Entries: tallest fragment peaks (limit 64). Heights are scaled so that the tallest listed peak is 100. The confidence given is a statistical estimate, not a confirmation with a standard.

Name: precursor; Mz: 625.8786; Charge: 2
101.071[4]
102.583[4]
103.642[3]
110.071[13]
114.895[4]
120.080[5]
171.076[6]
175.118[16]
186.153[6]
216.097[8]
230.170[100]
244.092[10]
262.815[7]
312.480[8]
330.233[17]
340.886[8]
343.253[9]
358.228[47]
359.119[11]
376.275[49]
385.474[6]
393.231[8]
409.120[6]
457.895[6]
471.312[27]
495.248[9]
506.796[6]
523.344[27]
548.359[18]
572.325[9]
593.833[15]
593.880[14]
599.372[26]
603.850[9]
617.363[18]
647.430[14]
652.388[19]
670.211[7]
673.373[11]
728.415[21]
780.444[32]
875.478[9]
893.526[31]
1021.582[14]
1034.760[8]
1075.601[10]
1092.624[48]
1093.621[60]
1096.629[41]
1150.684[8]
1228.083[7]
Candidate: SPK(tmt)GEFK(tmt)
Estimated confidence: possible
Alternatives: (tmt)-LAQDAFK(tmt), unlikely
The fragments do not clearly separate these candidates.
Fragment ions, taking the likeliest candidate: intact tag 230.170, y1 376.275, y2 523.344, b4 599.372, b5 728.415, y3 652.388, precursor-17^2 617.363, b6 875.478, immonium F 120.080

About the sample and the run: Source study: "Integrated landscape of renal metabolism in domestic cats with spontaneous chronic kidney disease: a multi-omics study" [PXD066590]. Species: Felis catus. Conditions of this sample: material: kidney cortex. Cleavage enzyme: trypsin. Instrument: Orbitrap Fusion Lumos.